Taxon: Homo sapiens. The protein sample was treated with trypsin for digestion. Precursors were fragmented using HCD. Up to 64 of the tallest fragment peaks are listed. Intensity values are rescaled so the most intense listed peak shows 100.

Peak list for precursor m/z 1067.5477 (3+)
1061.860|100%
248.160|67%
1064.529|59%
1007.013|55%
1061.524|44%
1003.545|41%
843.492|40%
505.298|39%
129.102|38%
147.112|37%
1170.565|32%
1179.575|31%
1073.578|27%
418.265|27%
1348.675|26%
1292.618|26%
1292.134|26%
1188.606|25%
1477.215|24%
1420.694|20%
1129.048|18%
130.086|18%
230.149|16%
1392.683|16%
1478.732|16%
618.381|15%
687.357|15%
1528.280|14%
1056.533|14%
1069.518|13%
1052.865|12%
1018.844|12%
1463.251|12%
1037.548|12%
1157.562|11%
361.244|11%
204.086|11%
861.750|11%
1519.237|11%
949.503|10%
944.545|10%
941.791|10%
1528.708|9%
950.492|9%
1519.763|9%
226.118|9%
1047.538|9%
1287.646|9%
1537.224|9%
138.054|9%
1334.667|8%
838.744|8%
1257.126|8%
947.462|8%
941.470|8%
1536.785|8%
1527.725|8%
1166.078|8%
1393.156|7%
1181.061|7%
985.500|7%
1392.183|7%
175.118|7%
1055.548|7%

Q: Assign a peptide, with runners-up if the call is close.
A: KLC[Carbamidomethyl]ERPLASSPPRLYEDDETPGALSGLTK (prob. 99%)

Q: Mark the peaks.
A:
  129.102 y1-H2O
  130.086 y1-NH3
  147.112 y1
  226.118 int PGA
  230.149 y2-H2O
  248.160 y2
  361.244 y3
  418.265 y4
  505.298 y5
  618.381 y6
  687.357 b5
  843.492 y9
  944.545 y10
  949.503 b16²⁺
  1007.013 b17²⁺
  1037.548 b9-H2O
  1061.860 prec-NH3³⁺
  1064.529 b18²⁺
  1073.578 y11
  1129.048 b19²⁺
  1170.565 b20-H2O²⁺
  1179.575 b20²⁺
  1188.606 y12
  1292.134 b23²⁺
  1348.675 b24²⁺
  1392.183 b25²⁺
  1392.683 b25²⁺ isotope
  1420.694 b26²⁺
  1519.237 b28-NH3²⁺
  1536.785 y28²⁺

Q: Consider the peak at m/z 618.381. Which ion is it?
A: The annotation at m/z 618.381 is y6, which stands for the last 6 residues (LSGLTK), charge 1+.

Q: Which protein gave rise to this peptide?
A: A-kinase anchor protein 3 (AKAP3, O75969), residues 627 to 655.